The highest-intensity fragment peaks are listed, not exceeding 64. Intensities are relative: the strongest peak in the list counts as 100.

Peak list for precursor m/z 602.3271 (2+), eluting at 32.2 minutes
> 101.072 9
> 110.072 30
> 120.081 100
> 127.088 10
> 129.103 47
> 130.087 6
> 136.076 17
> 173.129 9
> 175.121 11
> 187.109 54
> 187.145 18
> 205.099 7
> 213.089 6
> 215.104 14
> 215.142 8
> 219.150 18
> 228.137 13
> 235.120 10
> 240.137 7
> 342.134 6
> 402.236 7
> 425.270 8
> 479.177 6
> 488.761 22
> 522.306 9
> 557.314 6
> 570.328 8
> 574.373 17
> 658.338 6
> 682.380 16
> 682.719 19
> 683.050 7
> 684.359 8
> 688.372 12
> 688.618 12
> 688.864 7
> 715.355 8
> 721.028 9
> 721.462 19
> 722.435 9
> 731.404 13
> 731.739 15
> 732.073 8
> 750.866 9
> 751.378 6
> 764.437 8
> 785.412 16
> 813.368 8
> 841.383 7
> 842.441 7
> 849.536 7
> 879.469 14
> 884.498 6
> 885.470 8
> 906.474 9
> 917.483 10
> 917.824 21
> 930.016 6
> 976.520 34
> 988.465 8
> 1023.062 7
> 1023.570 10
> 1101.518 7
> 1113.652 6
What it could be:
1) LNPDELFVTR, probability 99%
Mods: none; Formula: C54H86N14O17; Mass error: +8.4 ppm; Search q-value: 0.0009; From protein: Large ribosomal subunit protein uL22 (rplV, A0A8S0XAN2); Protein's organism: Acididesulfobacillus acetoxydans; Neutral mass: 1202.640 Da; Residues the ladder does not order: L1-N2, E5-L6, F7-T9
Interpreted peaks:
mz,ion
120.081,immonium F
175.121,y1+
228.137,b2+
342.134,int. PDE
488.761,y8++
522.306,y4+
764.437,y6+
879.469,y7+
976.520,y8+

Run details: In terms of species, the sample is from Acididesulfobacillus acetoxydans. Sample conditions: strain: DSM 29876; material: cells; medium: anoxic basal medium with glycerol and yeast extract; time: mid-exponential phase; treatment: sulfate as electron acceptor (20 mM sulfate). Digestion enzyme: trypsin. The measurements used Orbitrap Exploris 480 as the mass spectrometer and HCD for fragmentation.